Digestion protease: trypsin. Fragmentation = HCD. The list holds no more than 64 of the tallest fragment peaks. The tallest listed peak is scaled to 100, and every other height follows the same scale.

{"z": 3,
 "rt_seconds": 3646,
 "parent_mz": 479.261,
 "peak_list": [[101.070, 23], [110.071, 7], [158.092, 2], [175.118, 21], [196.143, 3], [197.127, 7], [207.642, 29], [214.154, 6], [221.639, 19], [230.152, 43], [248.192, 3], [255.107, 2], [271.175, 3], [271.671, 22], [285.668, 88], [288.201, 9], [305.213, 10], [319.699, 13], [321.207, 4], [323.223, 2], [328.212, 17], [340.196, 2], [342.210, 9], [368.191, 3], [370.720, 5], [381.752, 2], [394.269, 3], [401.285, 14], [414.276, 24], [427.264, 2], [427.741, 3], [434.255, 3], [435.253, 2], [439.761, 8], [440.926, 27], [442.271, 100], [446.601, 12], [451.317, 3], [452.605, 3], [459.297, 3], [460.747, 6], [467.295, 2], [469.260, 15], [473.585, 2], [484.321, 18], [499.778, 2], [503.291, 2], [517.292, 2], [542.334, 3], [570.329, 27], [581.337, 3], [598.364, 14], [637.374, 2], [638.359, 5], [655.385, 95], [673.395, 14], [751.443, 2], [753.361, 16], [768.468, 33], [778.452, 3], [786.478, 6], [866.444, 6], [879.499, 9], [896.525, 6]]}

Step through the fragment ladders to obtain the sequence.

Neutral mass 1434.761 Da (precursor m/z 479.261, 3+).

y series read C-terminus first; origin at water plus a proton (19.018):
y1 175.118: +156.100 = R
y2 288.201: +113.083 = L/I
y3 401.285: +113.084 = L/I
y(n) 753.361: +352.076 = a stretch that the mass alone does not identify
y(n) 866.444: +113.083 = L/I
From the end of the y ladder to the whole peptide (MH+): 569.32 = a gap that could be H + Q, after taking off the terminal +304.21

b series (read from the N-terminus; start 1.007, a proton):
b1 442.271: +441.264 = H with the terminal +304.21
b2 570.329: +128.058 = Q

What the steps support is (tmtpro)-HQL{352.076}LLR; they leave the rest open. L is written for L/I.

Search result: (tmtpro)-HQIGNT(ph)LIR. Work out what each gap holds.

GNT(ph) weighs 352.078, for the gap of 352.076.
Calculated mass 1434.767 Da; observed 1434.761 Da.

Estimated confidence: confident
Annotated peaks: imm Q 101.070, imm H 110.071, y1-NH3 158.092, y1 175.118, b1 2+ 221.639, y2-NH3 271.175, b2 2+ 285.668, y2 288.201, intact tag 305.213, b3 2+ 342.210, b4 2+ 370.720, y3 401.285, a1 414.276, b5 2+ 427.741, b1 442.271, p-H3PO4 3+ 446.601, b6-H3PO4 2+ 469.260, p-NH3 3+ 473.585, y4-H3PO4 484.321, a2 542.334, b2 570.329, y5-H3PO4 598.364, y6-H3PO4 655.385, y6 753.361, y7-H3PO4 768.468, y7 866.444, y8-H3PO4 896.525